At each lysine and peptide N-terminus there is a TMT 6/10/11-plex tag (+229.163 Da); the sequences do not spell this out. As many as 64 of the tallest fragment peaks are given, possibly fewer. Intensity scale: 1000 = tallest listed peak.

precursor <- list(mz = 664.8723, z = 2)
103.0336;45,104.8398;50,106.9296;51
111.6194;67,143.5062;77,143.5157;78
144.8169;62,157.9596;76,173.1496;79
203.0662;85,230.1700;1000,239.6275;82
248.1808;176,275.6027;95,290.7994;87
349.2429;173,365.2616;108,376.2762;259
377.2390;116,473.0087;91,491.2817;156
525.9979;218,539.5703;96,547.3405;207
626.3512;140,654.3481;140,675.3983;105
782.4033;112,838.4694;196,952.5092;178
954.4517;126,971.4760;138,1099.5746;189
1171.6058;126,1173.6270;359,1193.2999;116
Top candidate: FNYQGNK
ID confidence: secure, 99%
Explained intensity: 51%
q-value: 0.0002
Measured neutral mass: 1327.730 Da
Residues whose order the peaks leave open: G5-N6
Assignments: {"230.1700": "cleaved tag", "376.2762": "y1", "547.3405": "y3", "838.4694": "y5", "952.5092": "y6", "349.2429": "a1", "491.2817": "b2", "654.3481": "b3", "626.3512": "a3", "377.2390": "b1", "782.4033": "b4", "675.3983": "y4"}

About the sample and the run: In terms of species, the sample is from Canis lupus familiaris. The protein sample was treated with trypsin for digestion. These spectra were measured on Orbitrap Fusion Lumos.